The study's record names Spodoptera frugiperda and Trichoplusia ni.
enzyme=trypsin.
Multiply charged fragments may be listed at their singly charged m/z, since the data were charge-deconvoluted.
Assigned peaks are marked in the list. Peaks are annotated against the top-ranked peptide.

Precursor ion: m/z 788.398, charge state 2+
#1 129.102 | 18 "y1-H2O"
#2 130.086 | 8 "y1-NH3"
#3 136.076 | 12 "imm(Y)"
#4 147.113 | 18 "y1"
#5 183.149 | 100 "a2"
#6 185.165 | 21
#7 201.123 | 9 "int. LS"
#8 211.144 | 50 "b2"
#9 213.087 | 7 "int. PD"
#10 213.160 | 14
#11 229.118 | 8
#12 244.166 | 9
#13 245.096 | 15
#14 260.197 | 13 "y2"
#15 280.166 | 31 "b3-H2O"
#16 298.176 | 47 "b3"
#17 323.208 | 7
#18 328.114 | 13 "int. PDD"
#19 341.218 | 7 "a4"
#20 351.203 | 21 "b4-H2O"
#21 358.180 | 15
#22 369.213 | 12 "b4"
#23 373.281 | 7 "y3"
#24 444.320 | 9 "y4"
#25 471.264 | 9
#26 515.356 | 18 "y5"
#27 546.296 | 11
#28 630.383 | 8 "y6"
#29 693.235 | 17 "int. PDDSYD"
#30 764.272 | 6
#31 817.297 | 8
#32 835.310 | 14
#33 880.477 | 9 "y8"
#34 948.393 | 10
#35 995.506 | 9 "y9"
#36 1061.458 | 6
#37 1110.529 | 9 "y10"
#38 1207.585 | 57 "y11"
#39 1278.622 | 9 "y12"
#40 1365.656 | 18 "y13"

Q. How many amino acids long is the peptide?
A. 15 amino acid residues.

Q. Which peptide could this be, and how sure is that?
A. PLSAPDDSYDAALLK (prob. 0.99)

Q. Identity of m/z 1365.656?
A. m/z 1365.656 = y13; the last 13 residues (SAPDDSYDAALLK), charge 1+.

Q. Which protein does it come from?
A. Cleavage and polyadenylation specificity factor subunit 1 isoform X1 (LOC118279119, A0A9R0DVK3, Spodoptera frugiperda), residues 989 to 1003 (not unique: other genes encoding it, 1).

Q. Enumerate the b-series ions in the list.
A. b2, b3 and b4.